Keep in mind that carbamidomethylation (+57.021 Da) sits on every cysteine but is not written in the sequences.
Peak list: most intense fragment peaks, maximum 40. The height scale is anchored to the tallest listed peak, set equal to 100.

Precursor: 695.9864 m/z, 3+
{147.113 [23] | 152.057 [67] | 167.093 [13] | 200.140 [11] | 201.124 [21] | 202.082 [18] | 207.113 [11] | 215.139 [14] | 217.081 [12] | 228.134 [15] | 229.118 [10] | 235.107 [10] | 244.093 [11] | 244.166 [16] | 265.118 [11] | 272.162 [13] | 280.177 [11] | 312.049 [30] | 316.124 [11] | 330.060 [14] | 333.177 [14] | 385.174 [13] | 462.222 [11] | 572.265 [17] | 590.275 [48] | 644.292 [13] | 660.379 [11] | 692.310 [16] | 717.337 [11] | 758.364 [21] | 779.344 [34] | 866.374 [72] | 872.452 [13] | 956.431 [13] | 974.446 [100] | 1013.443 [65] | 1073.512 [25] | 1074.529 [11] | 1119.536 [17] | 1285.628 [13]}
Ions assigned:
y1 147.113
y3++ 167.093
int. FS-CO 207.113
int. SE 217.081
int. FS 235.107
y3 333.177
int. PATD 385.174
y4 462.222
b6-H2O 572.265
b6 590.275
y6 692.310
b8 758.364
y7 779.344
y8 866.374
b10-H2O 956.431
b10 974.446
y9 1013.443
b11 1073.512
Matches:
* KGSSETPATDVFSSTEEGEK (0.99)
Formula: C86H136N22O38; Calculated monoisotopic mass: 2084.9386 Da; Mass error: -0.6 ppm; Backbone bonds with an ion: 10 of 19; Protein match: 26S proteasome non-ATPase regulatory subunit 12 (Psmd12, Q9D8W5); Organism: Mus musculus; Observed mass: 2084.937 Da; Residues the ladder does not order: K1-T6, P7-A8, T9-D10, T15-E16, G18-E19

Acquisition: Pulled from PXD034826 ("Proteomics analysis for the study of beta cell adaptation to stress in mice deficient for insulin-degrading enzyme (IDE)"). Sample source (organism): Mus musculus. Peptides were generated by digestion with trypsin. Spectrometer: timsTOF. Where isotope peaks gave a fragment's charge, it was converted to its singly charged m/z.